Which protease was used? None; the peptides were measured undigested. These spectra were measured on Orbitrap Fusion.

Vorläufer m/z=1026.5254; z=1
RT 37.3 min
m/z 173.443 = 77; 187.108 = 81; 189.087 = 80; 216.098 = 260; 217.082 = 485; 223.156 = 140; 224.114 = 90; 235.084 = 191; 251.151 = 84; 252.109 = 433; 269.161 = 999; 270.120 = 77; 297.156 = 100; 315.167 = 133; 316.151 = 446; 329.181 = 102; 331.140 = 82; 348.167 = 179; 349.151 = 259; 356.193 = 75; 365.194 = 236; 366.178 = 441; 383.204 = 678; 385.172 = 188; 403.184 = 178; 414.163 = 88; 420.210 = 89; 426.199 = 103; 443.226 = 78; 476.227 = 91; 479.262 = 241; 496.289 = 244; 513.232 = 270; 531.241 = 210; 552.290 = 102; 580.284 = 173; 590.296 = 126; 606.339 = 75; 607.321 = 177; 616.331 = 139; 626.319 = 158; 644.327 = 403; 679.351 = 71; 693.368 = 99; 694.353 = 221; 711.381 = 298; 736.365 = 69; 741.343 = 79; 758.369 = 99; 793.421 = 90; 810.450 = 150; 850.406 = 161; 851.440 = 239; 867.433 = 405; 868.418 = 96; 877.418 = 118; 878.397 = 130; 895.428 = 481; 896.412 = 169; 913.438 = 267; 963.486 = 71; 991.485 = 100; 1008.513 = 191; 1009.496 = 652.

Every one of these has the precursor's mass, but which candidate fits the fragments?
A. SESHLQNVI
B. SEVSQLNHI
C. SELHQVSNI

Candidate B.

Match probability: 99%
Explained peaks:
y2	269.161
y3	383.204
y4	496.289
y6	711.381
y7	810.450
b2	217.082
b3	316.151
b4	403.184
b5	531.241
b6	644.327
b7	758.369
b8	895.428
y2-18	251.151
y3-18	365.194
y4-17	479.262
y5-17	607.321
y6-18	693.368
y6-17	694.353
y7-17	793.421
b4-18	385.172
b5-18	513.232
b6-18	626.319
b7-17	741.343
b8-18	877.418
b8-17	878.397
a2	189.087
a6	616.331
a8	867.433
p-18	1008.513
p-17	1009.496
int(VS)	187.108
int(SQ)	216.098
int(NH-28)	224.114
int(NH)	252.109
int(VSQ-18)	297.156
int(VSQ)	315.167
int(SQL)	329.181
int(QLN)	356.193
int(SQLN)	443.226